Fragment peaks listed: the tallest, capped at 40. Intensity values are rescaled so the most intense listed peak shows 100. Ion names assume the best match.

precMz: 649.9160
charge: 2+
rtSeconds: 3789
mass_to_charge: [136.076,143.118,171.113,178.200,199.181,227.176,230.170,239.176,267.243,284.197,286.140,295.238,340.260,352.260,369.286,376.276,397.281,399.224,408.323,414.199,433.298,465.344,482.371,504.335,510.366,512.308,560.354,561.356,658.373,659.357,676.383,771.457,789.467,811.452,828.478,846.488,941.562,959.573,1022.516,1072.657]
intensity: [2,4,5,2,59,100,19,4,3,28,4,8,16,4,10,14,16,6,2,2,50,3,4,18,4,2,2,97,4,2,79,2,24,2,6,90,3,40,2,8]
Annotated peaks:
143.118 internal-LG-CO
171.113 internal-LG
199.181 a2
227.176 b2
230.170 intact tag
284.197 internal-ILG
286.140 internal-GLD
340.260 b3
376.276 y1
397.281 internal-LILG
399.224 internal-LGLD
433.298 y2
482.371 a5
504.335 y3
510.366 b5
561.356 y4
658.373 y5-H2O
659.357 y5-NH3
676.383 y5
771.457 y6-H2O
789.467 y6
828.478 y7-H2O
846.488 y7
941.562 y8-H2O
959.573 y8
1072.657 y9
Candidates, best first:
1. ILILGLDGAGK(+229.16) (prob. 99%)
PTMs: a TMT 6/10/11-plex tag on K11
Theoretical neutral mass: 1297.8172 Da
Error: +0.2 ppm
Matched intensity: 94%
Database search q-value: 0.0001
Protein: ADP-ribosylation factor-like protein 1 (Arl1, P61211)
Location: 20-30
Neutral mass: 1297.817 Da
Stretches of unproven order: none

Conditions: The biological material was derived from Mus musculus. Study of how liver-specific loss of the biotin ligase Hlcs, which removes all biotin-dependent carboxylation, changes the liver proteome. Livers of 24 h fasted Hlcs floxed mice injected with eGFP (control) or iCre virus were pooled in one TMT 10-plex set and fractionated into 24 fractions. Sample details: run type: fraction series; material: liver; genotype: Hlcs floxed; time: 24 h fasted; tmt mix: eGFP-injected control and iCre-injected Hlcs liver knockout; fraction: 10. The enzyme used for digestion was trypsin. These are HCD spectra acquired on Orbitrap Fusion Lumos.